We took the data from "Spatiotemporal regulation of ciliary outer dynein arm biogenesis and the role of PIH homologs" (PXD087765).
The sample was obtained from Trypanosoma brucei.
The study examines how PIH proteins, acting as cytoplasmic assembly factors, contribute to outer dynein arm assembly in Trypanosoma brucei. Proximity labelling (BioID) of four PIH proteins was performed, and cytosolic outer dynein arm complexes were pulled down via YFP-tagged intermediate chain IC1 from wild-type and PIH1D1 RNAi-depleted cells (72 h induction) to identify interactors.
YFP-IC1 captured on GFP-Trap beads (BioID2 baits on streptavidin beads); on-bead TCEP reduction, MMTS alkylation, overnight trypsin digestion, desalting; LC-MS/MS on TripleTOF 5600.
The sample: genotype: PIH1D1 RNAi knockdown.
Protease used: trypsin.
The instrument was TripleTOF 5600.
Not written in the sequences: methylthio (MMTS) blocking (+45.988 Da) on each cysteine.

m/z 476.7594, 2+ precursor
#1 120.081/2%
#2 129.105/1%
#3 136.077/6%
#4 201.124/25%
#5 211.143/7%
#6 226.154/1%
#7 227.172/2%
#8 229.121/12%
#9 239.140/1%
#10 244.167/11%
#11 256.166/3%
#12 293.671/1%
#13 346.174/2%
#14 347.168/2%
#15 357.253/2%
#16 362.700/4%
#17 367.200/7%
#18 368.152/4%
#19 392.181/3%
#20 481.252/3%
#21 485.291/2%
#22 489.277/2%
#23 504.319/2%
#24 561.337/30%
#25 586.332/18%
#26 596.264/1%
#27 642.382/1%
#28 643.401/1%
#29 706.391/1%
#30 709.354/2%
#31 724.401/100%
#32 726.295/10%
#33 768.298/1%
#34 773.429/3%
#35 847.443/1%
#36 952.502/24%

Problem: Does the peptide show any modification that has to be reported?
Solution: No modifications to list.

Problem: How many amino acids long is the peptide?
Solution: 8 residues in total.

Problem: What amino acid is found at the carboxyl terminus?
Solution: Lysine (K).

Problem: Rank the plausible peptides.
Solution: DLYGFLPK [high]

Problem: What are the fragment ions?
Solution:
724.401  y6
561.337  y5
201.124  a2
952.502  p
229.121  b2
244.167  y2
211.143  internal-LP
136.077  Y immonium
362.700  y6^2
481.252  internal-LYGF
392.181  b3
120.081  F immonium
709.354  b6
357.253  y3
504.319  y4
226.154  y2-H2O
596.264  b5
129.105  y1-H2O

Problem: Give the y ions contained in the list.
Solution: y2, y3, y4, y5 and y6.

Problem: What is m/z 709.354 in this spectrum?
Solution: The peak at m/z 709.354 belongs to b6, i.e. the first 6 residues (DLYGFL), charge 1+.

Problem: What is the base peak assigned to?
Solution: What appears at m/z 724.401 is y6, namely the last 6 residues (YGFLPK), charge 1+.